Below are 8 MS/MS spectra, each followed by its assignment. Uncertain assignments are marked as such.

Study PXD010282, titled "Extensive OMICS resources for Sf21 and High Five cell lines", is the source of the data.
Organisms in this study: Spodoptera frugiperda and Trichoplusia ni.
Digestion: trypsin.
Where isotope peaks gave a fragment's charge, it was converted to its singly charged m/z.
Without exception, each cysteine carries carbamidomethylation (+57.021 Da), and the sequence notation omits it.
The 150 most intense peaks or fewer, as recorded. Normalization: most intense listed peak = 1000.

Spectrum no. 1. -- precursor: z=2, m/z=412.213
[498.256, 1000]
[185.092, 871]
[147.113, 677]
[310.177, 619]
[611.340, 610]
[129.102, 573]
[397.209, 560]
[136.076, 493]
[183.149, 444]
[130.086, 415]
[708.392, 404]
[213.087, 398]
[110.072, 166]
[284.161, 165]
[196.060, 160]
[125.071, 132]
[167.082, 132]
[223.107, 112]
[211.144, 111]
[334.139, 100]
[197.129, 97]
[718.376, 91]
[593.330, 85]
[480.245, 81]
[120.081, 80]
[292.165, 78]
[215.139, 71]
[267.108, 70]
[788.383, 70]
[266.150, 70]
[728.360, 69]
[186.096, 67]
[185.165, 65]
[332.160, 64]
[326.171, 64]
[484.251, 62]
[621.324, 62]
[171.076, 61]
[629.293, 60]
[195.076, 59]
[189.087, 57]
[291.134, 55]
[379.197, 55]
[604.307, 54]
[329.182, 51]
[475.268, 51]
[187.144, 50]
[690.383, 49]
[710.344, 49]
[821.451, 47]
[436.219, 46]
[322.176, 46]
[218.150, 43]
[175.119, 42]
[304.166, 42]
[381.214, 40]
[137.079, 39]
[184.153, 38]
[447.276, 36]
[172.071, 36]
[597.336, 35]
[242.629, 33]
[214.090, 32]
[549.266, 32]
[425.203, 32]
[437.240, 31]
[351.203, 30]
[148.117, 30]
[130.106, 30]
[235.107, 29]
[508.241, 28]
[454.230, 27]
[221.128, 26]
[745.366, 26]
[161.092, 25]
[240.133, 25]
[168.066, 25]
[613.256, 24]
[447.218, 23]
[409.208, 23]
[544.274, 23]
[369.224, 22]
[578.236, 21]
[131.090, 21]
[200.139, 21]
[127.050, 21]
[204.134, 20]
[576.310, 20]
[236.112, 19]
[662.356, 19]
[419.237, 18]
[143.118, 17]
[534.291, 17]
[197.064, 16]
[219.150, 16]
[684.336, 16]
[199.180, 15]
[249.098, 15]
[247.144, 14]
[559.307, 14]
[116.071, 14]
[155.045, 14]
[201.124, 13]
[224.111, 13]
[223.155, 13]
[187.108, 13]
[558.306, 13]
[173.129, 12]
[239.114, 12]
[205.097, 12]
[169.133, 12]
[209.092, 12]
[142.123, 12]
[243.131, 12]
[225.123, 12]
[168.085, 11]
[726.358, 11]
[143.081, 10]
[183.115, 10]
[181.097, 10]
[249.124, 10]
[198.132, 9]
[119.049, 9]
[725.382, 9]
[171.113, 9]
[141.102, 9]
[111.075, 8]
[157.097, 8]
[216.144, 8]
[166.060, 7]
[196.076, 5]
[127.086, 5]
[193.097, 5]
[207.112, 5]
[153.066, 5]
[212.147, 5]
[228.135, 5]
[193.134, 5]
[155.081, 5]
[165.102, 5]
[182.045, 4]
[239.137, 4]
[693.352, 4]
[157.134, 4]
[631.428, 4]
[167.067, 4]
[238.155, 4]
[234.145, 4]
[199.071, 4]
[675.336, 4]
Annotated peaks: y1 (147.113) | y2 (310.177) | y3 (397.209) | y4 (498.256) | y5 (611.340) | y6 (708.392) | b2 (213.087) | b3 (326.171) | y1-H2O (129.102) | y1-NH3 (130.086) | y2-H2O (292.165) | y3-H2O (379.197) | y4-H2O (480.245) | y5-H2O (593.330) | y6-H2O (690.383) | b2-H2O (195.076) | b4-H2O (409.208) | a2 (185.092) | internal TS-CO (161.092) | internal TS-H2O (171.076) | internal PI-CO (183.149) | internal IT-CO (187.144) | internal TS (189.087) | internal IT-H2O (197.129) | internal PI (211.144) | internal IT (215.139) | immonium Y (136.076) | y1-H2O iso1 (130.106) | y1-NH3 iso1 (131.090) | immonium Y iso1 (137.079) | y1 iso1 (148.117) | internal PI-CO iso1 (184.153) | a2 iso1 (186.096) | internal IT-H2O iso1 (198.132) | internal PI iso1 (212.147) | b2 iso1 (214.090) | internal IT iso1 (216.144)
First choice: DPITSYK
Conf.: probable
Other possibilities: PDLTSYK [unlikely]
More than one sequence is compatible with the scan.
Order taken from the database: none

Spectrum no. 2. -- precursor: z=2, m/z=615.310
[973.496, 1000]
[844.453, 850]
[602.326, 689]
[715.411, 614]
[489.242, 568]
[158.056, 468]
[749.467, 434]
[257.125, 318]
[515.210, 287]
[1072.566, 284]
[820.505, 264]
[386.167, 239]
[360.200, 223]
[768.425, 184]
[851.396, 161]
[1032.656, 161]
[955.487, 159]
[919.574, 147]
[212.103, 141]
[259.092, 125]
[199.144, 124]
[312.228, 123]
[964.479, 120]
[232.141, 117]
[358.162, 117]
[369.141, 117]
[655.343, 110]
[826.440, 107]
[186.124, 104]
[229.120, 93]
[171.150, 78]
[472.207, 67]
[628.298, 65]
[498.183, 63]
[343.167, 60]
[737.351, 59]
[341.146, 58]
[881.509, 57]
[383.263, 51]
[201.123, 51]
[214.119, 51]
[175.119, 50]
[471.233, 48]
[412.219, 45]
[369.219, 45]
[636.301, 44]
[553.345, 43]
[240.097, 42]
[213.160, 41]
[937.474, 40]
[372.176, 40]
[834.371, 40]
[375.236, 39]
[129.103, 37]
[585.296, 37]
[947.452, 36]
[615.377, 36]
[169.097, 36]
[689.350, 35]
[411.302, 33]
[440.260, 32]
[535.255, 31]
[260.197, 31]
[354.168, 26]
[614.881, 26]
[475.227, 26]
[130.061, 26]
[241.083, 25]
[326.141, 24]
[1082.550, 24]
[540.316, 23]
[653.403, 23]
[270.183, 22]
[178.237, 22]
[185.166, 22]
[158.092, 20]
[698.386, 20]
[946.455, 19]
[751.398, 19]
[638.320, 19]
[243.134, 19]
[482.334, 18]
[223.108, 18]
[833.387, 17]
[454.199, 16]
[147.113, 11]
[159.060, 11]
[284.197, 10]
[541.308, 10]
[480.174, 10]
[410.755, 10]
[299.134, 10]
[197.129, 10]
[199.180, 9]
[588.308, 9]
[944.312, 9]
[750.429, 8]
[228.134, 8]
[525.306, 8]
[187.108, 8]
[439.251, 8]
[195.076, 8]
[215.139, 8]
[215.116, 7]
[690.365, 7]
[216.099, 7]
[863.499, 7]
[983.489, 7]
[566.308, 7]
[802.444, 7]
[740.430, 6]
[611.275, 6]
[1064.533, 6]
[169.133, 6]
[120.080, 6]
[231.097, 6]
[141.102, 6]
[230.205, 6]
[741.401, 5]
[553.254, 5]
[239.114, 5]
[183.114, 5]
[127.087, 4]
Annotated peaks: none
First choice: no confident match

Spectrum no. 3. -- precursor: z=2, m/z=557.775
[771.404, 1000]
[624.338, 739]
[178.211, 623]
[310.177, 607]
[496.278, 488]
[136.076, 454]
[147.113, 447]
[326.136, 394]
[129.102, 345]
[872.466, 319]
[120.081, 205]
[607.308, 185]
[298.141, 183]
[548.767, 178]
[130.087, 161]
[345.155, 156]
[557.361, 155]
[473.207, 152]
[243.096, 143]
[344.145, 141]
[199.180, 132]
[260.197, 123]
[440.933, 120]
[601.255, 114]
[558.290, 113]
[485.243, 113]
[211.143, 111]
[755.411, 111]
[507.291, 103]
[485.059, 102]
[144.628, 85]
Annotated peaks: y1 (147.113) | y4 (496.278) | y5 (624.338) | y6 (771.404) | b3 (344.145) | y1-H2O (129.102) | y1-NH3 (130.087) | y5-NH3 (607.308) | b3-H2O (326.136) | b4-H2O (473.207) | b5-H2O (601.255) | parent-H2O++ (548.767) | immonium F (120.081) | immonium Y (136.076)
First choice: DDIFQYSVK
Conf.: probable
Order taken from the database: D1-I3, Y6-V8

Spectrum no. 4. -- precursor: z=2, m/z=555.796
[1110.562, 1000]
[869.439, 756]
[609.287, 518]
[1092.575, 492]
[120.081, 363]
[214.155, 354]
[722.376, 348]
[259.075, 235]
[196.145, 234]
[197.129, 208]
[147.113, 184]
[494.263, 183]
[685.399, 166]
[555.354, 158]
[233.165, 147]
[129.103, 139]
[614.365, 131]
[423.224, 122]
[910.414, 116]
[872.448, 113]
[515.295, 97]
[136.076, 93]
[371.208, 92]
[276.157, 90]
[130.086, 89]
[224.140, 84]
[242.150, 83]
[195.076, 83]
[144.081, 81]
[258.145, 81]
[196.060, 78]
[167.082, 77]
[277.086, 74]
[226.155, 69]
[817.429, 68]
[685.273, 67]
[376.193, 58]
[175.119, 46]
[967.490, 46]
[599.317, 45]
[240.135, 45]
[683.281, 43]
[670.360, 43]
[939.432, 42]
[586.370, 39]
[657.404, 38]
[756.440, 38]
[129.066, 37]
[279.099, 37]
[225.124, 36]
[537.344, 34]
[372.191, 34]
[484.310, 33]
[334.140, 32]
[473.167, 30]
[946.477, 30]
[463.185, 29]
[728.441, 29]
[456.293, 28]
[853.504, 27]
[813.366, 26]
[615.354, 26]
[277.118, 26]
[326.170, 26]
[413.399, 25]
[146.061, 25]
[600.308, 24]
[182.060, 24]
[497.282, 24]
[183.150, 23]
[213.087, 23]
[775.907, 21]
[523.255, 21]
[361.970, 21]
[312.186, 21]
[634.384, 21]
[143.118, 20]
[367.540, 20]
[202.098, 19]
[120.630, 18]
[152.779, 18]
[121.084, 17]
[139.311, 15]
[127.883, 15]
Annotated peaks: y1 (147.113) | y2 (276.157) | y3 (423.224) | y4 (494.263) | y5 (609.287) | y6 (722.376) | y7 (869.439) | b2 (242.150) | y1-H2O (129.103) | y1-NH3 (130.086) | y2-H2O (258.145) | b2-H2O (224.140) | b2-NH3 (225.124) | b3-H2O (371.208) | b3-NH3 (372.191) | b5-H2O (599.317) | b5-NH3 (600.308) | b6-H2O (670.360) | b7-H2O (817.429) | b8-H2O (946.477) | a2 (214.155) | internal FE (277.118) | internal DAF (334.140) | internal DAFE (463.185) | immonium F (120.081) | immonium F iso1 (121.084)
First choice: QIFIDAFEK
Conf.: confident
Order taken from the database: Q1-I2

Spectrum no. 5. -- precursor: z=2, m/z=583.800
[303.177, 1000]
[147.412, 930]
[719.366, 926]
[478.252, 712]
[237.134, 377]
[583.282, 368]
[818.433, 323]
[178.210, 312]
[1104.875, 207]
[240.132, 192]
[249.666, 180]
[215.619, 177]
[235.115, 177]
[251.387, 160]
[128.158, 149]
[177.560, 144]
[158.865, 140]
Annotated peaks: y2 (303.177) | y6 (719.366) | y7 (818.433) | y8++ (478.252) | internal HV (237.134)
First choice: NPHVSITDQR
Conf.: probable
Order taken from the database: N1-P2, S5-D8, Q9-R10

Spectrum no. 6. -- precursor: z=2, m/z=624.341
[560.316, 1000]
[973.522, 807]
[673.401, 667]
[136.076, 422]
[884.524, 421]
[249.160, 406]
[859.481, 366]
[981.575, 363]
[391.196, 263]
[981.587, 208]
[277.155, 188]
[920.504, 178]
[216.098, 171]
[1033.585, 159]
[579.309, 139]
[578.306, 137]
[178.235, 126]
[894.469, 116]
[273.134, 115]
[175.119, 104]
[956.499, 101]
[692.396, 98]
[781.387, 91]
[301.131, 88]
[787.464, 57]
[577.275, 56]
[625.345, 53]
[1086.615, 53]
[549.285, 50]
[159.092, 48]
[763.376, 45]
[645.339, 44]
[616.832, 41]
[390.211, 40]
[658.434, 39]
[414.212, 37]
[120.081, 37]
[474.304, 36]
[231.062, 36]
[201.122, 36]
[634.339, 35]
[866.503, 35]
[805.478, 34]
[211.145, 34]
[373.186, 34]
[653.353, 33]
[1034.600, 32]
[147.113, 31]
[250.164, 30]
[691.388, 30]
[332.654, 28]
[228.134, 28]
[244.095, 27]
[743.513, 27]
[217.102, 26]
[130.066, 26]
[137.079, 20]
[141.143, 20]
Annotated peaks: none
First choice: no confident match

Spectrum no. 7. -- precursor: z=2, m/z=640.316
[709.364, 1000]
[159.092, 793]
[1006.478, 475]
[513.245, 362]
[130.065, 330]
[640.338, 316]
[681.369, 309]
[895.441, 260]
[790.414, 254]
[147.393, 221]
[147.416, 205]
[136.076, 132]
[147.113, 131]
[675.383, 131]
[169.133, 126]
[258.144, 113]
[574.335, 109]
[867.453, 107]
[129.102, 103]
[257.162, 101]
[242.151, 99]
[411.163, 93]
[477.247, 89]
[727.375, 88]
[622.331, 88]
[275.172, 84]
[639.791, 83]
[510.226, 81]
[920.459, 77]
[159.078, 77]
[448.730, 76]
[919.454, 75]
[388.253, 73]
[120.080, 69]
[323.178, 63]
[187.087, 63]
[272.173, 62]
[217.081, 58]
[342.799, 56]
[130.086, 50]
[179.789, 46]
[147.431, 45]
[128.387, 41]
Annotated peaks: none
First choice: no peptide assigned

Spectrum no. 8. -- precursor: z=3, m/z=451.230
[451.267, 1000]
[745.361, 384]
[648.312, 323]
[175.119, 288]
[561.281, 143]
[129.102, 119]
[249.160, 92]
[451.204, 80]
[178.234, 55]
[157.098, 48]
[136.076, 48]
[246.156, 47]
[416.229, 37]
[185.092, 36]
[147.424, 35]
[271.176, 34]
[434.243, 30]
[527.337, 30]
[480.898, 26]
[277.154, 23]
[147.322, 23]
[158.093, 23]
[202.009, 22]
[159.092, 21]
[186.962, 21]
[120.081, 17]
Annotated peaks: none
First choice: no confident match